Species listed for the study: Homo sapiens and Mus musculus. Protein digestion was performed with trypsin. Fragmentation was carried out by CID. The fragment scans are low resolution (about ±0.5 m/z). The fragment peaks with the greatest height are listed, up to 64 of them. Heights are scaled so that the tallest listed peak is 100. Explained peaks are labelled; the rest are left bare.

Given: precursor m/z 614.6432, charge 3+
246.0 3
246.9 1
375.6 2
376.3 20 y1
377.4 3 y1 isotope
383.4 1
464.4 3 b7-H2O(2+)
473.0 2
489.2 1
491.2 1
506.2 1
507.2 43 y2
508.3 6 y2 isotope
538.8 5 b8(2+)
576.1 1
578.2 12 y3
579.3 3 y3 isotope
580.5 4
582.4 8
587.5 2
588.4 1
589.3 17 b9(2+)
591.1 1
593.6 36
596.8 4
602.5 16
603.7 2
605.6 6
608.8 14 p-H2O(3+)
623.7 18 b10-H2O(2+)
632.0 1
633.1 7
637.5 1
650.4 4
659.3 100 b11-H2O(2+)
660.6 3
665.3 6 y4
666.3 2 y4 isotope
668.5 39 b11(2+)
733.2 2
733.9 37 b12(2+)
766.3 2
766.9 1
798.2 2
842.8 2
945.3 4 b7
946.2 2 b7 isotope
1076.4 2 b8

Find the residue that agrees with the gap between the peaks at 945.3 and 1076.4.
That is a gap of 131.1, so it matches methionine (M) (residue mass 131.0).

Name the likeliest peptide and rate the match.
{"[TMT6plex]-QAADNSEMTSAMK[TMT6plex]": 0.99}

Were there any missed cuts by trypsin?
No missed cleavages.